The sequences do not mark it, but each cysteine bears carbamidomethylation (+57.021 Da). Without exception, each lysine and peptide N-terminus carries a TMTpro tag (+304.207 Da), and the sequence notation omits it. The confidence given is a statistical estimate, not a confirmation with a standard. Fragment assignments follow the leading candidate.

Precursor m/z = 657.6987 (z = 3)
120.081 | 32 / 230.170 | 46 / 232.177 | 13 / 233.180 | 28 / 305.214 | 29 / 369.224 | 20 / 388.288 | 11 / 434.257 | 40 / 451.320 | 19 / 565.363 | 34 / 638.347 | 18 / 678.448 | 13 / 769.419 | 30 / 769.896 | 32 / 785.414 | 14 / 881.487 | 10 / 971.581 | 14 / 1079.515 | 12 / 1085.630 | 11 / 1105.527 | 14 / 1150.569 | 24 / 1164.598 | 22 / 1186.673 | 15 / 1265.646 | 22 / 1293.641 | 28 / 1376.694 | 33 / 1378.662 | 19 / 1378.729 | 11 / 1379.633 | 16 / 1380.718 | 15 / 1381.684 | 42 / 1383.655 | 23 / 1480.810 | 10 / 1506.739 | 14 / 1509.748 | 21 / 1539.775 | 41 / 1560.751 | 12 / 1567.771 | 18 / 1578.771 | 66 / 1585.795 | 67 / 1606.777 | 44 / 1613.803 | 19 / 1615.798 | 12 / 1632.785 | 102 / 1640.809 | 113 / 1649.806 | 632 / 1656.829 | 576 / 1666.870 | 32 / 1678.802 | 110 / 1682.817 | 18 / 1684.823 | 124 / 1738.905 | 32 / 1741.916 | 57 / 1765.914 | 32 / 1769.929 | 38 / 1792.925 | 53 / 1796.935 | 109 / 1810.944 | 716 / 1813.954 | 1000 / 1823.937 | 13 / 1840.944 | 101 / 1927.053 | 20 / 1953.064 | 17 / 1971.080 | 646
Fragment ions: no assignments
Peptide call: no peptide assigned
Precursor neutral mass: 1970.074 Da

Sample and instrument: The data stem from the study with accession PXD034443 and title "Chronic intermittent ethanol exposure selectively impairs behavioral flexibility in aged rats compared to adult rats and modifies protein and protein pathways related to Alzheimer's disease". The sample was taken from Rattus norvegicus. Proteolytic enzyme: trypsin. The data come from Q Exactive HF.